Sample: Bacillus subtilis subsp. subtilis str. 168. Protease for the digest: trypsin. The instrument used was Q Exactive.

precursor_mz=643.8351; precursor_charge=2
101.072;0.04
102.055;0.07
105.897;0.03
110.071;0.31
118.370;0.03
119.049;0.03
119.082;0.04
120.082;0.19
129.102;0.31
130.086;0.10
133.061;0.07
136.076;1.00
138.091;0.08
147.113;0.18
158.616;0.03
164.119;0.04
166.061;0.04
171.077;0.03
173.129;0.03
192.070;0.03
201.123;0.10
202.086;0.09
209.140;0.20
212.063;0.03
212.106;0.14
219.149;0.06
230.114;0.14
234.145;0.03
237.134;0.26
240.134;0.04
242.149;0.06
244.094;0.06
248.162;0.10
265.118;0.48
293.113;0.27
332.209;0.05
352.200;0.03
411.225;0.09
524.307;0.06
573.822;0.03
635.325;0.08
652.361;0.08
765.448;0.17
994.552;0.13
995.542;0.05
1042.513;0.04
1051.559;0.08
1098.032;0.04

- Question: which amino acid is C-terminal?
  Lysine, K.

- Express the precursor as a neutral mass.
  The value is 1285.656 Da, the product of (m/z − 1.00728) and 2.

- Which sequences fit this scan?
  YETQIQLYTK
Confidence: 0.99

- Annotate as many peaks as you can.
  imm Q = 101.072, imm E = 102.055, y1-18 = 129.102, y1-17 = 130.086, imm Y = 136.076, y1 = 147.113, TQ internal = 230.114, QI internal = 242.149, y2 = 248.162, a2 = 265.118, b2 = 293.113, y3 = 411.225, y4 = 524.307, precursor-17(2+) = 635.325, y5 = 652.361, y6 = 765.448, y8 = 994.552